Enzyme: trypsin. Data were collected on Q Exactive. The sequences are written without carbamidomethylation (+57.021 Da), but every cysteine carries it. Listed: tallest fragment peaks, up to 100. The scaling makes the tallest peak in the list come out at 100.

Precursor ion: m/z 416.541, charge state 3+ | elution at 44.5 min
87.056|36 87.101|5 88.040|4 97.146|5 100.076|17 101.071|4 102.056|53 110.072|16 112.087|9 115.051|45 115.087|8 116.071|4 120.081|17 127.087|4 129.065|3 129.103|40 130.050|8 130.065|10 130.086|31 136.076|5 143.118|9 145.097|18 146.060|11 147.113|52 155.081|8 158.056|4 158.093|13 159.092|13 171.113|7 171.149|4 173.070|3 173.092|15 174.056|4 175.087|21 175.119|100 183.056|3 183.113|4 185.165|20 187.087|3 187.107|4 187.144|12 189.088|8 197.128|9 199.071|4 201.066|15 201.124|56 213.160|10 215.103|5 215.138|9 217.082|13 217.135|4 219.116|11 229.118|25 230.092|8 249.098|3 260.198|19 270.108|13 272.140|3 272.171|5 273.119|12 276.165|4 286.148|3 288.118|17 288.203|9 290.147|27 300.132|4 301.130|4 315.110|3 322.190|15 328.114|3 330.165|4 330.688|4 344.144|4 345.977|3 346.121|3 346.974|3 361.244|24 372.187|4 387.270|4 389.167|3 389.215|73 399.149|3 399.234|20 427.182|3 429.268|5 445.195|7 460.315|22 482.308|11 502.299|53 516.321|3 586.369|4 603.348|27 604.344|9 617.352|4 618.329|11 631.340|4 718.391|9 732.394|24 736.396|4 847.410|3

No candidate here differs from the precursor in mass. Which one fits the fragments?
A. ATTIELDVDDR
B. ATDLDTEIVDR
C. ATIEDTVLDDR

(B)

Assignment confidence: 99%
Peak labels: 175.119: y1, 290.147: y2, 389.215: y3, 502.299: y4, 631.340: y5, 732.394: y6, 847.410: y7, 173.092: b2, 288.118: b3, 158.093: y1-17, 272.140: y2-18, 273.119: y2-17, 372.187: y3-17, 155.081: b2-18, 270.108: b3-18, 145.097: a2, 330.165: int. TDL, 344.144: int. DLD, 445.195: int. TDLD, 88.040: Imm-D, 102.056: Imm-E, 112.087: Imm-R-17